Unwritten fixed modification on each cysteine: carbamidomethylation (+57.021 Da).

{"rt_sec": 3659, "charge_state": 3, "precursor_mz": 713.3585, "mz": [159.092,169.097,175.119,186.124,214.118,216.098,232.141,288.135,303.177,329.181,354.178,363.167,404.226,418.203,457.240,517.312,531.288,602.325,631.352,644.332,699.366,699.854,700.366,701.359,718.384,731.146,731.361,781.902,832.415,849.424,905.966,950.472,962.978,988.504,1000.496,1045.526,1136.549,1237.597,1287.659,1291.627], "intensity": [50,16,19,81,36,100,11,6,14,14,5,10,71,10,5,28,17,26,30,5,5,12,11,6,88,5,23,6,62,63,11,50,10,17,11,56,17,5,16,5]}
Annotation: 175.119 -> y1+ +R, 418.203 -> y3+ +NE, 531.288 -> y4+ +L, 602.325 -> y5+ +A, 731.361 -> y6+ +E, 832.415 -> y7+ +T, 988.504 -> y9+ +GV, 1045.526 -> y10+ +G, 1287.659 -> y11+ +K(gg), 644.332 -> y11++, 781.902 -> y13++ +FQ, 962.978 -> y16++ +SQF, 214.118 -> b2+ +NV, 457.240 -> y8-H2O++, 699.854 -> y12-NH3++, 186.124 -> a2+, 363.167 -> internal-SQF
Top candidate: NVSQFFQK(gg)GGVTEALNER
Confidence: confident, 99%
Mass error: -0.7 ppm
Bonds covered: 11 of 17
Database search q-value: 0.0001
Observed mass: 2137.054 Da
Order not fixed by the main ion series: N1-V2, S3-F5, F6-Q7, G10-V11, N16-E17

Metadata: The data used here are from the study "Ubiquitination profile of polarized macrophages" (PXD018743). The sample was prepared from Mus musculus. Recorded for this sample: material: macrophages; treatment: vehicle (PBS); extract: K-ε-GG ubiquitin remnant peptide enrichment. Digested with trypsin. Fragmentation: HCD; instrument: Q Exactive.